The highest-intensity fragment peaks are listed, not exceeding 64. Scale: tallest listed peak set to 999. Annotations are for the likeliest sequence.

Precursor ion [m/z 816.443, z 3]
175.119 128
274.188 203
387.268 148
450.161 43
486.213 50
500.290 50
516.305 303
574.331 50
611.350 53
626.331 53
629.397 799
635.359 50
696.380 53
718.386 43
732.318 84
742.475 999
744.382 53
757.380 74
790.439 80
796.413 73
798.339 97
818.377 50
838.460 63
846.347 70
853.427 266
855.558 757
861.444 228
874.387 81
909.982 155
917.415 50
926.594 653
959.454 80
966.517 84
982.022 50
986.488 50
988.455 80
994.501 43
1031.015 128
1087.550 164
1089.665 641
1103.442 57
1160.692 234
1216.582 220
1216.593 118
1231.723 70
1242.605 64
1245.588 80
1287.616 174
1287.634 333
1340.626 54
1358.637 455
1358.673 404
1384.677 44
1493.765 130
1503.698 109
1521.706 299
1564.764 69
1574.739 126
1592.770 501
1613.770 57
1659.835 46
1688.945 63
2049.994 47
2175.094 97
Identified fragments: 175.119 -> y1, 274.188 -> y2, 387.268 -> y3, 516.305 -> y4, 629.397 -> y5, 742.475 -> y6, 855.558 -> y7, 926.594 -> y8, 1089.665 -> y9, 1160.692 -> y10, 1231.723 -> y11, 982.022 -> y18(2+), 790.439 -> b8, 861.444 -> b9, 1087.550 -> b11, 1216.593 -> b12, 1287.634 -> b13, 1358.673 -> b14, 1521.706 -> b15, 1592.770 -> b16, 853.427 -> b17(2+), 909.982 -> b18(2+), 966.517 -> b19(2+), 1031.015 -> b20(2+), 1340.626 -> b14-18, 1503.698 -> b15-18, 1574.739 -> b16-18, 1564.764 -> a16
Assignment: SGLINPHAAPEEAAYALLIELVR
Confidence: 0.50
Close rivals: SGLINPHAAPEEAAYALIIELVR, probability 0.50
The I/L forms fit the peaks equally well.

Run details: Sampled organism(s): Klebsiella pneumoniae subsp. pneumoniae KP5-1. The protein sample was treated with trypsin for digestion. The mass spectrometer used for acquisition was TripleTOF 5600.